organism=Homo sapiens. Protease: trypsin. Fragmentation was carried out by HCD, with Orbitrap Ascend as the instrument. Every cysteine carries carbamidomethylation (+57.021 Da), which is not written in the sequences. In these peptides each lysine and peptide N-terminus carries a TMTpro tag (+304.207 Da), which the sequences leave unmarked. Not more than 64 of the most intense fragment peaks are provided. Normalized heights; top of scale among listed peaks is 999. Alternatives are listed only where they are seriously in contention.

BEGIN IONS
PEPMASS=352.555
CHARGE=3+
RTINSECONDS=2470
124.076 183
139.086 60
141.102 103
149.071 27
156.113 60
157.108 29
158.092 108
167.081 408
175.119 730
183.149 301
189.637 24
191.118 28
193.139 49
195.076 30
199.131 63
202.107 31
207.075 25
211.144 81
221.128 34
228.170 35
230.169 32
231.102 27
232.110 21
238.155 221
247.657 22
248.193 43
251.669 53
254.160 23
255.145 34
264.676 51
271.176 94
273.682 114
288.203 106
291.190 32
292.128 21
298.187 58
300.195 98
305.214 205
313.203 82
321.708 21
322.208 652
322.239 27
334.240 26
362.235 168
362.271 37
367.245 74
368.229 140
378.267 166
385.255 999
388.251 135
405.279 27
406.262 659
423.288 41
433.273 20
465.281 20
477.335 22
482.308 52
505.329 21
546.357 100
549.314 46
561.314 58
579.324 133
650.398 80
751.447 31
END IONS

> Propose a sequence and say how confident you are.
TVS(-18.01)PPIR
Confidence in the match: strong, 90%
Other possibilities: none

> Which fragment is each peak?
y3+: 385.255
y1+: 175.119
b1+: 406.262
int S(-18.01)P: 167.081
int PI-CO: 183.149
tag ion: 305.214
a1+: 378.267
y3-NH3+: 368.229
y1-NH3+: 158.092
y2+: 288.203
a3+: 546.357
y2-NH3+: 271.176
int PI: 211.144
y6+: 650.398
y3-H2O+: 367.245
int S(-18.01)P-CO: 139.086
y4+: 482.308
y1-H2O+: 157.108
int S(-18.01)P-H2O: 149.071
a2+: 477.335
b2+: 505.329
y4-NH3+: 465.281

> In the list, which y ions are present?
y1, y2, y3, y4 and y6.

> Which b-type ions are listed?
b1 and b2.